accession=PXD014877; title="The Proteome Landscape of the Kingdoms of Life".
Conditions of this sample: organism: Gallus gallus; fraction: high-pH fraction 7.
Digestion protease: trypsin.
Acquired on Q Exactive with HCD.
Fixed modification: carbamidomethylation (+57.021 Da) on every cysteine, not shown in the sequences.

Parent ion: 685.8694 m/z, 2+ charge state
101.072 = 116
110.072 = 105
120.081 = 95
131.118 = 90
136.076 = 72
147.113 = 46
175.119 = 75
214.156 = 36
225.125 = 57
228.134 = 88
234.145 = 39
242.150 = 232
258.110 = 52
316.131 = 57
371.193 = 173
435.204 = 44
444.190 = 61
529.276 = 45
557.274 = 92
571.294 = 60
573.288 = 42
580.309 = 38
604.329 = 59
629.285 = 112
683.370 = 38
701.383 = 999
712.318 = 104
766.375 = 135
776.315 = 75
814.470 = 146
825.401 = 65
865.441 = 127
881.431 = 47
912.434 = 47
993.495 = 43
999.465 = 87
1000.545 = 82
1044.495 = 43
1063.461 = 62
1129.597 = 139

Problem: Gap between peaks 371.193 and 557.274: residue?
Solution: The peaks are 186.081 apart, matching tryptophan (W) with residue mass 186.079.

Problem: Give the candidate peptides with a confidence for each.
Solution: IQEWIPPTTASK
Posterior probability: 99%

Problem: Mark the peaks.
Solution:
101.07	imm(Q)
147.11	y1+
214.16	a2+
225.13	b2-NH3+
234.15	y2+
242.15	b2+
258.11	internal-QE
316.13	internal-EW
371.19	b3+
444.19	internal-QEW
529.28	a4+
557.27	b4+
604.33	y6+
683.37	y7-H2O+
701.38	y7+
814.47	y8+
1000.55	y9+
1129.60	y10+
Looks chimeric with: LTDHLDAVQSSLMGHM[+15.9949]ER (3+, m/z 685.99): y1+ 175.12, b5+ 580.31, b7+ 766.38, y6+ 776.32, b8+ 865.44, b9+ 993.50, y9+ 1063.46